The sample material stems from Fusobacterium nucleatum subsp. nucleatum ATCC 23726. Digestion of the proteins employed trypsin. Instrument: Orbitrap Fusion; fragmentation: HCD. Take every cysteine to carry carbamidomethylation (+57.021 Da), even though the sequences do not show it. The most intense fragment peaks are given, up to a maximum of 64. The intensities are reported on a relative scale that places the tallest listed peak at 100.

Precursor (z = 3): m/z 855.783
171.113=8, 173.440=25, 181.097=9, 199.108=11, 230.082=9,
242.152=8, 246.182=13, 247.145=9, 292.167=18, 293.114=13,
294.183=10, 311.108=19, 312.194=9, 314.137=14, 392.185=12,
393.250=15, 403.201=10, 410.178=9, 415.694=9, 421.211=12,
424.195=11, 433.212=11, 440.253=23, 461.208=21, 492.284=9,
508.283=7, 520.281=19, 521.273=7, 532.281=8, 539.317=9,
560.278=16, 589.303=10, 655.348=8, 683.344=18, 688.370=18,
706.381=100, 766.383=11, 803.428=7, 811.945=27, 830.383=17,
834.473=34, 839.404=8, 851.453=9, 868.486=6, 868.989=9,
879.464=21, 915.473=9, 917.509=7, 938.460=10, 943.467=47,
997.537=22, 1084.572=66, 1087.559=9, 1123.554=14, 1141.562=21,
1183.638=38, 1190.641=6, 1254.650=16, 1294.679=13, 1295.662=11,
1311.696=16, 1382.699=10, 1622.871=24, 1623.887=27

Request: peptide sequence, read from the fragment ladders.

The neutral mass is 2564.327 Da for the 3+ precursor at m/z 855.783.

Beginning at water plus a proton (19.018), read the y ions from the C-terminus:
y2 246.182: +227.164 = a gap that could be K + V
y3 393.250: +147.068 = F
y4 508.283: +115.033 = D
y6 706.381: +198.098 = a gap that could be P + T
y7 834.473: +128.092 = K
y8 997.537: +163.064 = Y
y9 1084.572: +87.035 = S
y10 1183.638: +99.066 = V
y11 1311.696: +128.058 = Q
y? 1622.871: +311.175 = an unassigned stretch
Last y -> MH+ (whole peptide): 942.46 = an unassigned stretch

We read the b series from the N-terminus, starting from a proton (1.007):
b2 292.167: +291.160 = a gap that could be K + Y
b3 421.211: +129.044 = E
b4 520.281: +99.070 = V
b5 683.344: +163.063 = Y
b6 830.383: +147.039 = M(+15.99)
b7 943.467: +113.084 = L/I
b9 1141.562: +198.095 = a gap that could be P + T
b10 1254.650: +113.088 = L/I
b11 1382.699: +128.049 = Q

Together the steps give <gap 291.160>EVYM[Oxidation]L<gap 198.095>LQVSYK<gap 198.098>DF<gap 227.164>, with each open stretch written as its mass. L stands for leucine or isoleucine, which have the same mass.

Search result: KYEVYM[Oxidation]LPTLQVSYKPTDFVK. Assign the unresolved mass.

KY accounts for the 291.160 gap (calc. 291.158).
PT accounts for the 198.095 gap (calc. 198.100).
PT accounts for the 198.098 gap (calc. 198.100).
VK accounts for the 227.164 gap (calc. 227.163).
Peptide mass: 2564.324 Da (calculated).

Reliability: 0.99
Fragment annotation:
171.113 int(PT-28)
181.097 int(PT-18)
199.108 int(PT)
242.152 int(LQ)
246.182 y2
247.145 int(FV)
292.167 b2
293.114 int(YE)
294.183 int(LPT-18)
311.108 int(YM[Oxidation])
312.194 int(LPT)
314.137 int(PTD)
392.185 int(YEV)
393.250 y3
403.201 b3-18
410.178 int(VYM[Oxidation])
415.694 b6(2+)
421.211 b3
424.195 int(YM[Oxidation]L)
440.253 int(PTLQ)
461.208 int(PTDF)
492.284 a4
508.283 y4
520.281 b4
539.317 int(PTLQV)
560.278 int(PTDFV)
655.348 a5
683.344 b5
688.370 y6-18
706.381 y6
766.383 b6-64
803.428 y14-17(2+)
811.945 y14(2+)
830.383 b6
834.473 y7
868.486 y15(2+)
868.989 y15(2+) 13C
879.464 b7-64
915.473 a7
943.467 b7
997.537 y8
1084.572 y9
1123.554 b9-18
1141.562 b9
1183.638 y10
1254.650 b10
1294.679 y11-17
1311.696 y11
1382.699 b11
1622.871 y14
1623.887 y14 13C